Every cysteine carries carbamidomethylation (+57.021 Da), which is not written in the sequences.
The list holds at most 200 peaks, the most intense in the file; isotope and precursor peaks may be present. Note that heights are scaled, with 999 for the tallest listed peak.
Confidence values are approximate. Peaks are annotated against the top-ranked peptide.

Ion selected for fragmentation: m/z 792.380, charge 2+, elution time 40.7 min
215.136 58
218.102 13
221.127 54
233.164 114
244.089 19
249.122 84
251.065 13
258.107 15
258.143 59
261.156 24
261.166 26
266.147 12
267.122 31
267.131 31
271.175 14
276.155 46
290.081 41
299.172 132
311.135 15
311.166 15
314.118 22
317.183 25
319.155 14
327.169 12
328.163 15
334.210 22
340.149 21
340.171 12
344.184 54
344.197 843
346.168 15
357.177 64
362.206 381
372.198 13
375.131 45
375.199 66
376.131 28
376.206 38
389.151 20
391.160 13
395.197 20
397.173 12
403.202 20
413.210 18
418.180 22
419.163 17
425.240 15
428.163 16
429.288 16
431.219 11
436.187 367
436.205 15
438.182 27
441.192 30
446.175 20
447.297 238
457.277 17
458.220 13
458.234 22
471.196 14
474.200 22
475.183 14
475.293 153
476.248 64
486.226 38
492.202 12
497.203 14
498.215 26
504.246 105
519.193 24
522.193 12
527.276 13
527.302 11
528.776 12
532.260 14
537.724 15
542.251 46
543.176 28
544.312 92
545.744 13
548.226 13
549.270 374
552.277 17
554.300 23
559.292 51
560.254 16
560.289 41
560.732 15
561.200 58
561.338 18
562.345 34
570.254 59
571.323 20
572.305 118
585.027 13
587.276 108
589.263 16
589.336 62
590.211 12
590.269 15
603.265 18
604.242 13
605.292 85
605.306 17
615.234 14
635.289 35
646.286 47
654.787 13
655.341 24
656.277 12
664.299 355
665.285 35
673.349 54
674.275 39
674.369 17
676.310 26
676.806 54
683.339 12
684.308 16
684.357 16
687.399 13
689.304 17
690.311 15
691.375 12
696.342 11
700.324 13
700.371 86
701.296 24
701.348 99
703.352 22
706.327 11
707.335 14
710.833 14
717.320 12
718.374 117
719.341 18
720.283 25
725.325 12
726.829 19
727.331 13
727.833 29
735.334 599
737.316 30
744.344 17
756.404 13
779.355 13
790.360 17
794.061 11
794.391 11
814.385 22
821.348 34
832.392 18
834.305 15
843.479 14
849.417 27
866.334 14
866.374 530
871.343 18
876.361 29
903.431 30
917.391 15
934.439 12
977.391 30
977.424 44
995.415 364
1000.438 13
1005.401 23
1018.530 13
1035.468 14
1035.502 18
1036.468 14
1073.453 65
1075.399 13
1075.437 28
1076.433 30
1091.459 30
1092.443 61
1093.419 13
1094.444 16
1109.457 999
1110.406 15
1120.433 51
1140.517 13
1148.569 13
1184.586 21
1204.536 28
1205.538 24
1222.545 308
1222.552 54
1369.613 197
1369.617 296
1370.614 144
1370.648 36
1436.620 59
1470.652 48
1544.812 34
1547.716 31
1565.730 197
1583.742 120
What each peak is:
215.136 → b2+
221.127 → internal TF-CO
249.122 → internal TF
258.143 → y2-H2O+
276.155 → y2+
290.081 → internal CE
334.210 → a3+
344.197 → b3-H2O+
357.177 → internal INE
362.206 → b3+
375.131 → internal NEM
375.199 → internal FIN
376.206 → internal FIN isotope
389.151 → internal DLC
418.180 → y3-H2O+
419.163 → y3-NH3+
436.187 → y3+
447.297 → a4+
457.277 → b4-H2O+
475.293 → b4+
476.248 → internal TFIN
498.215 → y8++
504.246 → internal FINE
549.270 → y4+
561.338 → a5+
571.323 → b5-H2O+
572.305 → b5-NH3+
589.336 → b5+
603.265 → y10-NH3++
646.286 → y5-H2O+
664.299 → y5+
676.310 → y11-H2O++
676.806 → y11-NH3++
700.371 → b6-H2O+
701.348 → b6-NH3+
717.320 → y6-H2O+
718.374 → b6+
726.829 → y12-H2O++
727.331 → y12-H2O++ isotope
735.334 → y6+
832.392 → b7-NH3+
849.417 → b7+
866.374 → y7+
903.431 → b8-NH3+
995.415 → y8+
1035.468 → b9+
1036.468 → b9+ isotope
1091.459 → y9-H2O+
1092.443 → y9-NH3+
1109.457 → y9+
1148.569 → b10+
1204.536 → y10-H2O+
1205.538 → y10-H2O+ isotope
1222.545 → y10+
1369.613 → y11+
1370.614 → y11+ isotope
1470.652 → y12+
1583.742 → prec+
Proposed peptide: ITFINEMADLCEK
Est. probability: 99%
Elemental formula: C68H110N16O23S2
Calculated monoisotopic mass: 1582.7371 Da
Backbone bonds with an ion: 11 of 12
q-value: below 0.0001
Residues the ladder does not order: E12-K13

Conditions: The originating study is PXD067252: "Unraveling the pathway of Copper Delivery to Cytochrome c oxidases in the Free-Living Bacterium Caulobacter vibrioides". Sample source (organism): Caulobacter vibrioides NA1000. The protein sample was treated with trypsin for digestion. The peptides were measured on timsTOF Pro.